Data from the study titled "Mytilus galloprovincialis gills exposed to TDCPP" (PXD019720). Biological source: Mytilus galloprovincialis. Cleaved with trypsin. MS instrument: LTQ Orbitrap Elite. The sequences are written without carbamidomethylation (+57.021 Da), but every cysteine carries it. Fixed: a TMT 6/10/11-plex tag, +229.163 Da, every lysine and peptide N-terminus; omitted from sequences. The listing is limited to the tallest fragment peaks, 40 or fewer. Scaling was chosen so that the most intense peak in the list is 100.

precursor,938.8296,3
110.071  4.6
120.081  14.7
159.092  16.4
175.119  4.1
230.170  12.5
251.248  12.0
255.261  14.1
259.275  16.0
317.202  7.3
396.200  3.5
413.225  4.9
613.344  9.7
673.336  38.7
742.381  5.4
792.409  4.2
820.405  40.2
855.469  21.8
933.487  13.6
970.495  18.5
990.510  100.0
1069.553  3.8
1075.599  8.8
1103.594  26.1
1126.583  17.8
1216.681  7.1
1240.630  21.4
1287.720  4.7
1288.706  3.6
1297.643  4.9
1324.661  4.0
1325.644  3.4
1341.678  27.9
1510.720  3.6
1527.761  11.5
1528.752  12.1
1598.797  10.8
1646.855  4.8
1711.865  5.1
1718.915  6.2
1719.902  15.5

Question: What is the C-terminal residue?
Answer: Residue: arginine (R).

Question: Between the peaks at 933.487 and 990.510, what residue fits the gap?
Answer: The two peaks differ by 57.023; this matches glycine (G), residue mass 57.021.

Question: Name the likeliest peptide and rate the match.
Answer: SPGSDFLGILAWTNGVDLETVHTR (99%)

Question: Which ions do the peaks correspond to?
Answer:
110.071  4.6 imm. H
120.081  14.7 imm. F
159.092  16.4 imm. W
175.119  4.1 y1+
230.170  12.5 cleaved tag
251.248  12.0 none
255.261  14.1 none
259.275  16.0 none
317.202  7.3 b1+
396.200  3.5 y3-NH3+
413.225  4.9 y3+
613.344  9.7 y5+
673.336  38.7 b5+
742.381  5.4 y6+
792.409  4.2 a6+
820.405  40.2 b6+
855.469  21.8 y7+
933.487  13.6 b7+
970.495  18.5 y8+
990.510  100.0 b8+
1069.553  3.8 none
1075.599  8.8 a9+
1103.594  26.1 b9+
1126.583  17.8 y10+
1216.681  7.1 b10+
1240.630  21.4 y11+
1287.720  4.7 b11+
1288.706  3.6 none
1297.643  4.9 none
1324.661  4.0 y12-NH3+
1325.644  3.4 none
1341.678  27.9 y12+
1510.720  3.6 y13-NH3+
1527.761  11.5 y13+
1528.752  12.1 y13+ isotope
1598.797  10.8 y14+
1646.855  4.8 none
1711.865  5.1 y15+
1718.915  6.2 none
1719.902  15.5 none

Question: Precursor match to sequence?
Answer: Computed m/z 938.8256, giving +4.2 ppm error.

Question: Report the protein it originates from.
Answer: Uncharacterized protein (AM593_04984, A0A3R5Q1G5), residues 20 to 43.

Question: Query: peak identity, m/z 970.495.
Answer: You are looking at y8+ at m/z 970.495, which corresponds to the last 8 residues (DLETVHTR), charge 1+.

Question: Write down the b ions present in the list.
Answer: b1, b5, b6, b7, b8, b9, b10 and b11.